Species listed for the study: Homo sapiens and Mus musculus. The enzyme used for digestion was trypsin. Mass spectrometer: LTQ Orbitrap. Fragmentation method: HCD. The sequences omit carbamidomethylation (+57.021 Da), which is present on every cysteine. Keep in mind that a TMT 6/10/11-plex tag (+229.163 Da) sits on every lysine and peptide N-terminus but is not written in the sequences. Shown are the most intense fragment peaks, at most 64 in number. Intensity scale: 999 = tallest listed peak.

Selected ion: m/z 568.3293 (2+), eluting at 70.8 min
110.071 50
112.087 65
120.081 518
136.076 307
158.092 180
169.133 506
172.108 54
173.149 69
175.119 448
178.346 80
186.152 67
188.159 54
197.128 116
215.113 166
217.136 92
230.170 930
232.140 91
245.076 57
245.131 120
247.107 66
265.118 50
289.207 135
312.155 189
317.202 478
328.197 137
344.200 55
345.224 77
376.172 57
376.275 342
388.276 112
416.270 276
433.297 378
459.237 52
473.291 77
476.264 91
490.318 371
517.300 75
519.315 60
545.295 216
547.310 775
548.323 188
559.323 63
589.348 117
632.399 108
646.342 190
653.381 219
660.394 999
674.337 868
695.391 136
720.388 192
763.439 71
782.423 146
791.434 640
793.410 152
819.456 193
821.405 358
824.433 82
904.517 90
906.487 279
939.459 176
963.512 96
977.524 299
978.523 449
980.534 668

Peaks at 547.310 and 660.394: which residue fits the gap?
The gap amounts to 113.084; the matching residue is leucine or isoleucine (L/I) at residue mass 113.084.

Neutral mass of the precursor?
M = (m/z − 1.00728) × 2 = 1134.644 Da.

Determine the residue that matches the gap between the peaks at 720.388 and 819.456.
The interval measures 99.068 and matches valine (V), residue mass 99.068.

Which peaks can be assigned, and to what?
175.119	y1
232.140	y2
345.224	y3
476.264	y4
589.348	y5
720.388	y6
819.456	y7
317.202	b1
416.270	b2
547.310	b3
660.394	b4
791.434	b5
904.517	b6
158.092	y1-NH3
215.113	y2-NH3
328.197	y3-NH3
459.237	y4-NH3
289.207	a1
388.276	a2
519.315	a3
632.399	a4
763.439	a5
559.323	precursor-H2O++
344.200	internal-VML
376.172	internal-MLM
112.087	immonium R-NH3
230.170	cleaved tag

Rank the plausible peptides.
{"SVMLMLGR": "99%"}

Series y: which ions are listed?
y1, y2, y3, y4, y5, y6 and y7.

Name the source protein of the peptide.
RAB11-binding protein RELCH (RELCH, Q9P260, Homo sapiens), residues 518 to 525 (other genes whose proteins hold it: 1).